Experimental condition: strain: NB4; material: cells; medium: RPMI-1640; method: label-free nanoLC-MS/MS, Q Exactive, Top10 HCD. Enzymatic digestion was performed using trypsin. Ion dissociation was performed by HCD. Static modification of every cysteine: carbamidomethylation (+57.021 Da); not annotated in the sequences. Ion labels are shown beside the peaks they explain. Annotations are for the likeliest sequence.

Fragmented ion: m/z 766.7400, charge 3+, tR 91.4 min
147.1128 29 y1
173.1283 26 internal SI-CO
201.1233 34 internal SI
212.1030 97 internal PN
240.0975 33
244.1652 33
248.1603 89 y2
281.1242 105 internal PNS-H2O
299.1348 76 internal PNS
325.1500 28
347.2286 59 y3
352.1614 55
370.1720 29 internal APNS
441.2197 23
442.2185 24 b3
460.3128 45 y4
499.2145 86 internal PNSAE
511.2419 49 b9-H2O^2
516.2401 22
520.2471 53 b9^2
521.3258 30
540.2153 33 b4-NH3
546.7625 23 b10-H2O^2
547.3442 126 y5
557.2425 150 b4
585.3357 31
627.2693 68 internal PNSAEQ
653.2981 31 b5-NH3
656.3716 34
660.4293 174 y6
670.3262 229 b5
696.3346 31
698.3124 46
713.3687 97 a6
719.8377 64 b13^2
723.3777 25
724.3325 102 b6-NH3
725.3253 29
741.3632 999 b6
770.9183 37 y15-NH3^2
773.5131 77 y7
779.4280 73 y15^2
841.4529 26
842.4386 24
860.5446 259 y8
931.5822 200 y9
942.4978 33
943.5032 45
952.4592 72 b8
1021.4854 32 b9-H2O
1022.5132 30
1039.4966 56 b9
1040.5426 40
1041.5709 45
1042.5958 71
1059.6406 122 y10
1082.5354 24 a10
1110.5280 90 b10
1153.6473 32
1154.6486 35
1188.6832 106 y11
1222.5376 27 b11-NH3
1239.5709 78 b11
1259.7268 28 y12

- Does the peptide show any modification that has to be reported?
  Yes. To be listed: carbamylation on the N-terminus.

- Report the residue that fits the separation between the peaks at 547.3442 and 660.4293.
  The observed gap, 113.0851, agrees with the residue mass of leucine or isoleucine (L/I), 113.0841.

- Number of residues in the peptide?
  Number of residues: 21.

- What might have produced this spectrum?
  [Carbamyl]-RNQDLAPNSAEQASILSLVTK [high]

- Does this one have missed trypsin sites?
  The count is 1, after R1.

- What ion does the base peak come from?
  The ion b6 accounts for m/z 741.3632: the first 6 residues (RNQDLA), charge 1+.